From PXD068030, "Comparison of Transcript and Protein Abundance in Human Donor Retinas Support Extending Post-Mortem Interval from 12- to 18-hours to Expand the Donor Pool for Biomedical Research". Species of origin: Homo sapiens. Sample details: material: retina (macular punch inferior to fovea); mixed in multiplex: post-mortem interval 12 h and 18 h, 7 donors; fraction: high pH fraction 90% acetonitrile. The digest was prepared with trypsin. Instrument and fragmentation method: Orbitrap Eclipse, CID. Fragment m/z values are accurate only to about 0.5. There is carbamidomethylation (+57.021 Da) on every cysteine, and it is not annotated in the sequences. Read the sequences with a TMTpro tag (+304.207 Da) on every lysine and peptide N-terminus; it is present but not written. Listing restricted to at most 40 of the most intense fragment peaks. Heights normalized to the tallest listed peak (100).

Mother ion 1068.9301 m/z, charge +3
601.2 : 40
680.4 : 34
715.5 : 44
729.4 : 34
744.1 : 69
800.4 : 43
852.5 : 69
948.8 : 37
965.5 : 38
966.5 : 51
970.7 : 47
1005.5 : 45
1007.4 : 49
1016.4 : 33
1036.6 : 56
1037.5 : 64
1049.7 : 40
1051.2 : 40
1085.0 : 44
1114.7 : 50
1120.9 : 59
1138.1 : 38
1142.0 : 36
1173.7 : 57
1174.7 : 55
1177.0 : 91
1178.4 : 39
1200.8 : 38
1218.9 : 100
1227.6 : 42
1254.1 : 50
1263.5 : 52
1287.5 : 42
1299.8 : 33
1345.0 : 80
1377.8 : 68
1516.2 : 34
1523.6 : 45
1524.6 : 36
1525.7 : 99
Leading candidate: VIHDN[Deamidated]FGIVEGLMTTVHAITATQK
Chance of being right: 0.75
Also possible: anything else (0.25)
Measured neutral mass: 3203.768 Da
Fragment matches: 680.4 = y3, 852.5 = y5, 965.5 = y6, 1036.6 = y7, 1173.7 = y8, 1218.9 = y20^2+, 1345.0 = y22^2+, 715.5 = b10^2+, 744.1 = b11^2+, 800.4 = b12^2+, 1016.4 = b16^2+, 1085.0 = b17^2+, 1120.9 = b18^2+, 1177.0 = b19^2+, 1227.6 = b20^2+, 1263.5 = b21^2+, 1377.8 = b23^2+